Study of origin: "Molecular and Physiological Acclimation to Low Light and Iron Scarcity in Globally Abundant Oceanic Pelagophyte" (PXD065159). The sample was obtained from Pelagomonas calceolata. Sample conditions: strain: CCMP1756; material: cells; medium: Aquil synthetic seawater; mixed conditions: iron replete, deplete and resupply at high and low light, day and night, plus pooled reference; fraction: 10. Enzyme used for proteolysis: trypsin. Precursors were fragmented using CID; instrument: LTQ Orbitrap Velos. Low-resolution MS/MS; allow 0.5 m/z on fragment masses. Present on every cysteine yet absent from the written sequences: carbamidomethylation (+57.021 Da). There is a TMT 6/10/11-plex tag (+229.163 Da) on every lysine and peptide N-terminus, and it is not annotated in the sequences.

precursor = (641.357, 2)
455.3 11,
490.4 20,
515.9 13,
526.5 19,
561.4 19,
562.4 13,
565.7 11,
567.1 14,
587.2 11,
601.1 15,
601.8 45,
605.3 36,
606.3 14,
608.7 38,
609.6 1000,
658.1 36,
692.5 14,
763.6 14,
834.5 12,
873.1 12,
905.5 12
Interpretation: M(+15.99)AAAMAGGK
Posterior probability: 90%
Modifications: oxidation on M1
Calculated mass: 1280.6987 Da
Matched intensity: 1%
Cleavages seen: 1 of 8
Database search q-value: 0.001
Protein: 40S ribosomal protein S25 (PCAL00307_LOCUS22558, A0A6U1KXX3)
Observed mass: 1280.699 Da
Fragment annotation:
ion	m/z
y3	490.4